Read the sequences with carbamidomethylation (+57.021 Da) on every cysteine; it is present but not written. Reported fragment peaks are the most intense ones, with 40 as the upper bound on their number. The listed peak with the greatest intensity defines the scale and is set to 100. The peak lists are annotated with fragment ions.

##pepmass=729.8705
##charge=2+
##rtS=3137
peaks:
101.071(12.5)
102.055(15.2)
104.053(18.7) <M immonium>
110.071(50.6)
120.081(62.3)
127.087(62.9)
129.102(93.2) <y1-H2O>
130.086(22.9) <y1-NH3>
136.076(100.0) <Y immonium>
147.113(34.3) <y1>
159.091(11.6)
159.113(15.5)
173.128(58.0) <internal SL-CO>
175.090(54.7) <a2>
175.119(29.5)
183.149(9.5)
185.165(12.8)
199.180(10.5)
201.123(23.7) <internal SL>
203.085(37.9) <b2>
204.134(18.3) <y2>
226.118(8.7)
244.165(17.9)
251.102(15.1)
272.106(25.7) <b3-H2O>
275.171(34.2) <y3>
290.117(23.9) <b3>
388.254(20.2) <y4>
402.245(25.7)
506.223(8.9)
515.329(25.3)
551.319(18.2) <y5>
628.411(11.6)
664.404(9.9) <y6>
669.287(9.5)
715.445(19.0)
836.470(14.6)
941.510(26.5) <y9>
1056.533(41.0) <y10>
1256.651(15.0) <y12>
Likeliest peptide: AMSLDGGYLYIAGK (secure)
Modified residues: none | Calculated monoisotopic mass: 1457.7225 Da | Precursor error: +2.7 ppm | Matched intensity: 60% | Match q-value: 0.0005 | Protein: Serotransferrin (TF, Q29443) | Protein positions: 410-423 | Species: Bos taurus | Peptide ends: one end was not made by the enzyme

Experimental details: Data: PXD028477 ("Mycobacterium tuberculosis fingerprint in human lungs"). The study covers Homo sapiens and Mycobacterium tuberculosis H37Rv. Experimental condition: material: exhaled breath condensate; extract: total protein, trypsin digest. Enzyme: trypsin. Tandem mass spectra were obtained on Q Exactive HF-X.